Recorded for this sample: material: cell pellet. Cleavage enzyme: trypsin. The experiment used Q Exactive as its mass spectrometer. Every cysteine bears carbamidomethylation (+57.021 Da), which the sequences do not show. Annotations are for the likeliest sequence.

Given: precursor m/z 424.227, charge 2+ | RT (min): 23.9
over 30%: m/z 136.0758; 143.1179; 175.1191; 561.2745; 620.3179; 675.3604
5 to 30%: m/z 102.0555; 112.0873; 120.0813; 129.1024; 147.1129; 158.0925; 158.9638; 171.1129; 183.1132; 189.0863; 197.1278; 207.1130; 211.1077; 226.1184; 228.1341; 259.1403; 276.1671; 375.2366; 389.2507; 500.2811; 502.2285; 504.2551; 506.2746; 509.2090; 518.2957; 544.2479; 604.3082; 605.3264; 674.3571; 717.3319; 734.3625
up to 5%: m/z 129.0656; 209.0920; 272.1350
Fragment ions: 112.09 [Imm-R-NH3]; 158.09 [y1-NH3]; 175.12 [y1]; 211.11 [b2-NH3]; 228.13 [b2]; 259.14 [y2-NH3]; 276.17 [y2]; 375.24 [y3]; 506.27 [y4]; 620.32 [y5]; 717.33 [y6-NH3]; 734.36 [y6]
Likeliest peptide: LNNMVTR
Est. probability: 0.99
Mods: none
Molecular formula: C34H62N12O11S
Theoretical neutral mass: 846.4382 Da
Matched intensity: 28%
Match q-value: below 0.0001
Precursor neutral mass: 846.439 Da